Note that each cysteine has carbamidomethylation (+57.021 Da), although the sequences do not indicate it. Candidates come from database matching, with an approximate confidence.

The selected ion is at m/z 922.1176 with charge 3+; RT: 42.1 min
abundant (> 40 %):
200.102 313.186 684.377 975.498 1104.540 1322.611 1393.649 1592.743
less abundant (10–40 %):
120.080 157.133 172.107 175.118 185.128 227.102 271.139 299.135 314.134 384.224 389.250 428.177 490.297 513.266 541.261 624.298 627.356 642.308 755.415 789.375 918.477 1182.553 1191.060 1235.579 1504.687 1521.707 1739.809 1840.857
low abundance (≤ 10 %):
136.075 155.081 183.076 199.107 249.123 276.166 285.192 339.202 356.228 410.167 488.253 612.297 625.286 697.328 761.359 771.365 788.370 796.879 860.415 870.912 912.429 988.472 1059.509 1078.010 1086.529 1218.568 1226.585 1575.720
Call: IAQAPESNITFAQASMEGYAGHTLTR
Confidence: 0.99
Modified residues: none
Intensity explained: 87%
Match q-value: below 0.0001
Precursor neutral mass: 2763.331 Da
Order not shown by the fragments: I1-A2, P5-E6, S7-I9
Peak assignments: 120.080 is imm(F) | 136.075 is imm(Y) | 157.133 is a(2) | 172.107 is int AQ-CO | 175.118 is y(1) | 185.128 is b(2) | 199.107 is int PE-CO | 200.102 is int AQ | 227.102 is int PE | 249.123 is int TF | 271.139 is int AQA | 276.166 is y(2) | 285.192 is a(3) | 313.186 is b(3) | 314.134 is int PES | 356.228 is a(4) | 384.224 is b(4) | 389.250 is y(3) | 428.177 is int PESN | 488.253 is y(9)^2+ | 490.297 is y(4) | 541.261 is int PESNI | 627.356 is y(5) | 642.308 is int PESNIT | 684.377 is y(6) | 697.328 is y(13)^2+ | 755.415 is y(7) | 761.359 is y(14)^2+ | 796.879 is y(15)^2+ | 918.477 is y(8) | 975.498 is y(9) | 1078.010 is y(20)^2+ | 1086.529 is y(10)-H2O | 1104.540 is y(10) | 1182.553 is y(22)-NH3^2+ | 1191.060 is y(22)^2+ | 1226.585 is y(23)^2+ | 1235.579 is y(11) | 1322.611 is y(12) | 1393.649 is y(13) | 1504.687 is y(14)-NH3 | 1521.707 is y(14) | 1575.720 is y(15)-NH3 | 1592.743 is y(15) | 1739.809 is y(16) | 1840.857 is y(17)

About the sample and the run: Sample source (organism): Prevotella intermedia ATCC 25611 = DSM 20706. Enzyme: trypsin. Recorded on Orbitrap Fusion Lumos.